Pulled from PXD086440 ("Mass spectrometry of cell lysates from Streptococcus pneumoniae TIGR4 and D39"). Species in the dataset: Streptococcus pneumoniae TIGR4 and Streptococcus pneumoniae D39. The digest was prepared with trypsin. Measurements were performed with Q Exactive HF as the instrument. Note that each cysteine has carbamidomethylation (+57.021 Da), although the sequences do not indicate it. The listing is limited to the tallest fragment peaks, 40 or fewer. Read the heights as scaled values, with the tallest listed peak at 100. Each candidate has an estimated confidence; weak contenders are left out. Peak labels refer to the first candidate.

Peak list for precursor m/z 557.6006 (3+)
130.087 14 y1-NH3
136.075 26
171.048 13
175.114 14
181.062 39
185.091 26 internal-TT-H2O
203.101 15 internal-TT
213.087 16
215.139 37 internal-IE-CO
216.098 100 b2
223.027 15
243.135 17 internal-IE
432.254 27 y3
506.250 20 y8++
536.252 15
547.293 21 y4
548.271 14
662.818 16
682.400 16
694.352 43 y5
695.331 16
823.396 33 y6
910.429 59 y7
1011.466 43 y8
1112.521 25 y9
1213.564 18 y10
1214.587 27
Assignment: SQIETTTSEFDREK [very strong, 99%]
PTMs: none; Theoretical neutral mass: 1669.7795 Da; Protein: Chaperonin GroEL (groEL, Q04IQ3); Precursor neutral mass: 1669.780 Da; Residues the ladder does not order: S1-Q2, I3-E4, R12-K14